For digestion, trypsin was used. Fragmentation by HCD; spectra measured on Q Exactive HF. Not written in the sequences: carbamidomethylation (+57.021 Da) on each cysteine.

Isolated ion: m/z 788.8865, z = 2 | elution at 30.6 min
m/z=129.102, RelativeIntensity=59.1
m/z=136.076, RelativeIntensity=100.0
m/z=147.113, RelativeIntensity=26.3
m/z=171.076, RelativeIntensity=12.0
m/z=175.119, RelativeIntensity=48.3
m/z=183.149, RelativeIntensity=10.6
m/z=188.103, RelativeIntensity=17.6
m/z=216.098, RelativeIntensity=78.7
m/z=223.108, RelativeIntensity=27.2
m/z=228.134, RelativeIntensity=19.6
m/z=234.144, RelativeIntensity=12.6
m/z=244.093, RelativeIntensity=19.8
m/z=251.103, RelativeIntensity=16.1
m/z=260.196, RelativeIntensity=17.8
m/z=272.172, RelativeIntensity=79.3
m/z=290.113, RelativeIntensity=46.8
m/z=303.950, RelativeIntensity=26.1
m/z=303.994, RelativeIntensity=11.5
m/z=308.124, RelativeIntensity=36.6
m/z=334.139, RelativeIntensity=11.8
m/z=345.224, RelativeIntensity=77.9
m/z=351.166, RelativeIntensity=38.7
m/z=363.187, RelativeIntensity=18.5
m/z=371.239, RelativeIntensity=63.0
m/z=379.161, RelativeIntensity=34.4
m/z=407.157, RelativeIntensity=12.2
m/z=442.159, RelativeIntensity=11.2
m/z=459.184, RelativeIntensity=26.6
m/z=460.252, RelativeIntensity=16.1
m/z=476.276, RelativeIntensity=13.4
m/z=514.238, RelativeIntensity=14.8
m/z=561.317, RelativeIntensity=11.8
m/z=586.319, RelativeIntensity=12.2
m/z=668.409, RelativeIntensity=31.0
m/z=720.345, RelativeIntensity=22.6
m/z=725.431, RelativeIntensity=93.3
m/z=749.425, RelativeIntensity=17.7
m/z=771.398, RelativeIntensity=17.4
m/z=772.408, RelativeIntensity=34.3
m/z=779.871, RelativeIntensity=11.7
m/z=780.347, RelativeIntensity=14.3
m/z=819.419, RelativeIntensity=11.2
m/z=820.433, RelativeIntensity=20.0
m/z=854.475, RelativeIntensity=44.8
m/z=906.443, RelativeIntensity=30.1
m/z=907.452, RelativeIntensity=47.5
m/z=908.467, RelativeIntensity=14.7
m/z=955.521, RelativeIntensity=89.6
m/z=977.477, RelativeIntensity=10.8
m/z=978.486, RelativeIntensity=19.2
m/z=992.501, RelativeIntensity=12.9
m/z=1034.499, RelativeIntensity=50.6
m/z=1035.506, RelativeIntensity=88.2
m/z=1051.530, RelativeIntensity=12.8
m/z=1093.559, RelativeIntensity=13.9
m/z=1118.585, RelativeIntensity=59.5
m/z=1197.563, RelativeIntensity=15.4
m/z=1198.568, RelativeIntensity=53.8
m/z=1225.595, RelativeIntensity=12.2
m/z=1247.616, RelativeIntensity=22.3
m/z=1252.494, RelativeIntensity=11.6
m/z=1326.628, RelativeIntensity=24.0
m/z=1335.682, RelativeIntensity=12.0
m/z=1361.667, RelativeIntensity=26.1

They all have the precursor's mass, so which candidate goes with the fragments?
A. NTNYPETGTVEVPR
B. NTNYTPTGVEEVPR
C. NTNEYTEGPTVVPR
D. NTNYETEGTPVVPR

Option C. Ion types: b and y; matched: 6 for A, 6 for B, 12 for C and 10 for D.

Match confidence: almost certain
Interpreted peaks: 175.12 = y1 | 272.17 = y2 | 371.24 = y3 | 668.41 = y6 | 725.43 = y7 | 854.48 = y8 | 955.52 = y9 | 1118.59 = y10 | 1247.62 = y11 | 1361.67 = y12 | 216.10 = b2 | 459.18 = b4 | 442.16 = b4-NH3 | 188.10 = a2 | 779.87 = precursor-H2O++ | 244.09 = int. NE | 407.16 = int. NEY | 136.08 = immonium Y